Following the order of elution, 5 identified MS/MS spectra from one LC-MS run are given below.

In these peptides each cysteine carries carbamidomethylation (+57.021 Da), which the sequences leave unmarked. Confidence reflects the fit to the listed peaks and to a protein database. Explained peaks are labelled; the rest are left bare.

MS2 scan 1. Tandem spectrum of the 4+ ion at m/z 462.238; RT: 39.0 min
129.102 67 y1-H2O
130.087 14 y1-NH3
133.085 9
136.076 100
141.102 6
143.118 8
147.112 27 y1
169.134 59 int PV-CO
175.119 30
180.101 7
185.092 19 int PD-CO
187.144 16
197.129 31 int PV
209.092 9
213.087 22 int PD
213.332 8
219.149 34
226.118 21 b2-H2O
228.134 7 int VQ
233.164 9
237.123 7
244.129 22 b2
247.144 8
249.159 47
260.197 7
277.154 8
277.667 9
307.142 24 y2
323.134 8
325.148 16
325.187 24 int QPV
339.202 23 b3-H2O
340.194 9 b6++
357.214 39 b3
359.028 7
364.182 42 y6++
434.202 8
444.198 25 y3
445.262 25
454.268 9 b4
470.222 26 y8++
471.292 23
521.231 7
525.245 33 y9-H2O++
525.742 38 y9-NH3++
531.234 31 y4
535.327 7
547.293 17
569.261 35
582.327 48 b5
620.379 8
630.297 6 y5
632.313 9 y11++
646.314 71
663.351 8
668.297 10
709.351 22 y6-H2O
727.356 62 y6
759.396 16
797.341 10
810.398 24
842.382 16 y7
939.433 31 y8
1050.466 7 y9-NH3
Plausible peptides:
1) DKLPQPVQPDPVSHCK isolated at M+1 [0.90]
Mods: only the fixed ones; Theoretical neutral mass: 1843.9251 Da; Observed mass: 1844.923 Da (M+1 peak)

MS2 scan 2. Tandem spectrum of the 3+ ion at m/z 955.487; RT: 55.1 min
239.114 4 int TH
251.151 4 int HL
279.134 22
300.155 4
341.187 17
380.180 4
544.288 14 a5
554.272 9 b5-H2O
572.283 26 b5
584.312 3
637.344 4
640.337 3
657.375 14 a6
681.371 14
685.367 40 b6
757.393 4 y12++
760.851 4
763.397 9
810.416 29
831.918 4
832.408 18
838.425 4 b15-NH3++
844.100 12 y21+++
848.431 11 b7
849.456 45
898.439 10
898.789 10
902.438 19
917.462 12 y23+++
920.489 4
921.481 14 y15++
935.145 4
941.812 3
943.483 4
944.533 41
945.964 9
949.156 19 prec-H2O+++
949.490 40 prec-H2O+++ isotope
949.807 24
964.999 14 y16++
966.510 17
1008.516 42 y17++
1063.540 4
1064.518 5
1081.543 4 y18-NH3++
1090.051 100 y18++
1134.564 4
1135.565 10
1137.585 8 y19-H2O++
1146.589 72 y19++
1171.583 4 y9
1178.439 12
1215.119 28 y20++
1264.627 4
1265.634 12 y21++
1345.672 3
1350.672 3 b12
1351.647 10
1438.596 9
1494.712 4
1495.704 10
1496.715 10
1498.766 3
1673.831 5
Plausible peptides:
1) LGYTHLYSSTQVSVRPLQHTQYER isolated at M+1 [0.90]
Mods: none; Theoretical neutral mass: 2862.4413 Da; Observed mass: 2863.439 Da (M+1 peak)

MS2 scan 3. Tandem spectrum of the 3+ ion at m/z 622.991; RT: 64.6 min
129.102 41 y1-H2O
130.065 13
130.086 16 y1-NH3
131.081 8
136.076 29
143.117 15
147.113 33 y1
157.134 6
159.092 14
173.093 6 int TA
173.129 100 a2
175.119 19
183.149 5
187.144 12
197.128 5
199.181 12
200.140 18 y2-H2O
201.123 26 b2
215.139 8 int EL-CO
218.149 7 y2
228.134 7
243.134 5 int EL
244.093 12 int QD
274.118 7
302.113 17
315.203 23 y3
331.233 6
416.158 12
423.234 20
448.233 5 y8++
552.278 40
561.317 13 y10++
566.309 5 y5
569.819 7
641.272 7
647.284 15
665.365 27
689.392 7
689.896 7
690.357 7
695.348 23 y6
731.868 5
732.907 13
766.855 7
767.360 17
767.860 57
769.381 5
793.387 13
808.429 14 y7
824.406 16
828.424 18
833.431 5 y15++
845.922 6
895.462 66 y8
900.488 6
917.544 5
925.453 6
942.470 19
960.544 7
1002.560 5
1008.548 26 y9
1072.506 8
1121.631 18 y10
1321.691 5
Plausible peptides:
1) SLQDTAELLSLENHPAK isolated at M+1 [0.90]
Mods: none; Theoretical neutral mass: 1864.9531 Da; Observed mass: 1865.951 Da (M+1 peak)

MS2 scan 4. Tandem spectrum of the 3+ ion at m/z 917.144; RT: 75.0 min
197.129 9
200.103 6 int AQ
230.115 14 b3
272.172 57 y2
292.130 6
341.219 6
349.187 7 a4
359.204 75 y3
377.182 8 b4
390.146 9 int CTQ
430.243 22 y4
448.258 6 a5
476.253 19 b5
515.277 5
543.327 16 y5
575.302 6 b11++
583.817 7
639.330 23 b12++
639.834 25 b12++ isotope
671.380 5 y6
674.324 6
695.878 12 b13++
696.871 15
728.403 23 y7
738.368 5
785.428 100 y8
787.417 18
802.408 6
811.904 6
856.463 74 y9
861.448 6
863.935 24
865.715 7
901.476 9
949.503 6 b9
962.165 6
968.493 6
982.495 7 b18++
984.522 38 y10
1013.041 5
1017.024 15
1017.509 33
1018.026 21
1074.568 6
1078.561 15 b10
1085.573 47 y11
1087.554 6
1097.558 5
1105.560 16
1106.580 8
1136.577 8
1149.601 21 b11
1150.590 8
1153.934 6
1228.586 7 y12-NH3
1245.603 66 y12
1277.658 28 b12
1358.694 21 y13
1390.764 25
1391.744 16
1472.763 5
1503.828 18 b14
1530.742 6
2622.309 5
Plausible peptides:
1) TAGFVKPFTEAQLLCTQAGGQLASPR isolated at M+1 [0.90]
Mods: only the fixed ones; Theoretical neutral mass: 2747.4065 Da; Observed mass: 2748.410 Da (M+1 peak)

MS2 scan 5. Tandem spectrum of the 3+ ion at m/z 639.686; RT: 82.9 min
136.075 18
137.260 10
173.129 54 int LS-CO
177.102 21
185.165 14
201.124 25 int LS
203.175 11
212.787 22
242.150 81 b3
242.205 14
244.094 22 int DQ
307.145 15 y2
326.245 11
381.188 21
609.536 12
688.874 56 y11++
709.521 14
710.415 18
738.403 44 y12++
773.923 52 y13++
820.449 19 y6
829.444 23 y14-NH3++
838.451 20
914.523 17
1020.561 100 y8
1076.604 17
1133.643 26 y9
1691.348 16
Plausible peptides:
1) GALQAVDQLSLFRPLCK isolated at M+1 [0.90]
Mods: only the fixed ones; Theoretical neutral mass: 1915.0350 Da; Observed mass: 1916.036 Da (M+1 peak)

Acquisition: Derived from Homo sapiens. Experimental condition: material: lung tissue; clinical group: adjacent non-malignant lung tissue; method: nanoLC-MS/MS, Q Exactive Plus, data-dependent, label-free. Proteins were proteolysed with trypsin. Fragmentation mode: HCD.